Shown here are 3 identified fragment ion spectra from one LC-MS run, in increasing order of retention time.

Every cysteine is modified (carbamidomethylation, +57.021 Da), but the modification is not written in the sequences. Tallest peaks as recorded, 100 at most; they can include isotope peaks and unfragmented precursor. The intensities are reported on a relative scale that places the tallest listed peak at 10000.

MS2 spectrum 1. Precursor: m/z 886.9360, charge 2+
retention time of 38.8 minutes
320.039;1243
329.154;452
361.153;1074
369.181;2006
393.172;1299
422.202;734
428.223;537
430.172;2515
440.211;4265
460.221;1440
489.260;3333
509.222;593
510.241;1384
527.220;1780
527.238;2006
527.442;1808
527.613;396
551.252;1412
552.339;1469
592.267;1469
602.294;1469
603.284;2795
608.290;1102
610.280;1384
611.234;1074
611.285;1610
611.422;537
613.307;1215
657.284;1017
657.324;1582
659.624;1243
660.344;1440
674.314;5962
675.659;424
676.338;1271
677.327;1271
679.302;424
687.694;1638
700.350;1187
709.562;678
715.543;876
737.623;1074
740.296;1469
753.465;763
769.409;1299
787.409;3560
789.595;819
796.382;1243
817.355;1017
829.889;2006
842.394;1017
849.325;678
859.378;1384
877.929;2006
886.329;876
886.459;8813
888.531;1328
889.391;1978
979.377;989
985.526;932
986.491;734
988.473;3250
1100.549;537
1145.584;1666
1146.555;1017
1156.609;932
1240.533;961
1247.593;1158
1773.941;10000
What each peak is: 603.284: y6, 674.314: y7, 787.409: y8, 985.526: y10, 1145.584: y11, 369.181: b4, 440.211: b5, 527.238: b6, 329.154: y3-NH3, 657.284: y7-NH3, 769.409: y8-H2O, 422.202: b5-H2O, 610.280: b7-H2O, 877.929: precursor-H2O++, 361.153: int(TCV), 460.221: int(TCVV)
Peptide call: [Gln->pyro-Glu]-QIGSASTCVVIADAANGR
Confidence: probable, 90%
Not ruled out: n/a

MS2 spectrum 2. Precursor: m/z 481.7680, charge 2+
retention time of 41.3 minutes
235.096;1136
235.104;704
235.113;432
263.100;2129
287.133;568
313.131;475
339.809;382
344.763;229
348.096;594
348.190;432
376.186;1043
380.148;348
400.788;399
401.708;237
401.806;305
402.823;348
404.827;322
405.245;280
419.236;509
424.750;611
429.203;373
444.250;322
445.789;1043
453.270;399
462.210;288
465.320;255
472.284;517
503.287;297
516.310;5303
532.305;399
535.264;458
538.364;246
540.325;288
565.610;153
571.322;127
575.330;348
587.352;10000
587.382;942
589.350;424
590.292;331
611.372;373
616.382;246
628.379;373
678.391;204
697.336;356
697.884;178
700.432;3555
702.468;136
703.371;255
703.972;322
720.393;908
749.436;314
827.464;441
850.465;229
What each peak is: 516.310: y4, 587.352: y5, 700.432: y6, 263.100: b2, 376.186: b3, 287.133: y2-NH3, 429.203: b4-H2O, 235.104: a2, 348.190: a3
Peptide call: DFIALVER
Confidence: probable, 90%
Not ruled out: n/a

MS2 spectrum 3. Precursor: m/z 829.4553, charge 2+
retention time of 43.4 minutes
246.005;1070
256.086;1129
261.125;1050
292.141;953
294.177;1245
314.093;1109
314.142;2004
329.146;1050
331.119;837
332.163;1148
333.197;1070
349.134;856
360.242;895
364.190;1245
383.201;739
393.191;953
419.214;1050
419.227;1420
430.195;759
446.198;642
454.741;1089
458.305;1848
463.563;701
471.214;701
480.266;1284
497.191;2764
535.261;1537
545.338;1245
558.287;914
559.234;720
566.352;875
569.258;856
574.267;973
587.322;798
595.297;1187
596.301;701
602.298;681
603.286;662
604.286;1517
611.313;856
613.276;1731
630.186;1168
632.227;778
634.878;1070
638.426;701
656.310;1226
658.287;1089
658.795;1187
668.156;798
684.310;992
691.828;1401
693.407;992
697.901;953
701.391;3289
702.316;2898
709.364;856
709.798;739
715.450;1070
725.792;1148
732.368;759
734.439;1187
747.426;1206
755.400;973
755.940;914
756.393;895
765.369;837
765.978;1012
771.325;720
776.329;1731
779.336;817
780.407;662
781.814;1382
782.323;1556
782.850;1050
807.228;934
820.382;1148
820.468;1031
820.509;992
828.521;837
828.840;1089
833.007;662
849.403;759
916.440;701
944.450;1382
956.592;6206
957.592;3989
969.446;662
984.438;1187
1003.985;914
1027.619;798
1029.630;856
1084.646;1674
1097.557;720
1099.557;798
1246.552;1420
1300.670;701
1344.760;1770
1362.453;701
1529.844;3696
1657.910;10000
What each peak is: 458.305: y4, 715.450: y7, 956.592: y10, 1027.619: y11, 1084.646: y12, 1344.760: y14, 701.391: y15++, 1529.844: y17, 314.142: b5, 574.267: b7, 702.316: b9, 393.191: b6-H2O, 613.276: b8-H2O, 684.310: b9-H2O, 957.592: y10 isotope
Peptide call: GAGAGPYGAGALTGVVALR
Confidence: probable, 90%
Not ruled out: n/a

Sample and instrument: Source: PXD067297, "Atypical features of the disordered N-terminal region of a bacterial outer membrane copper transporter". Sample: Caulobacter vibrioides NA1000. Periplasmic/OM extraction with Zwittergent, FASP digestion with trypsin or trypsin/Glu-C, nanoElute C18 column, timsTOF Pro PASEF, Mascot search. Recorded for this sample: strain: NA1000; medium: PYE. Proteolytic enzyme: trypsin. Spectrometer: timsTOF Pro.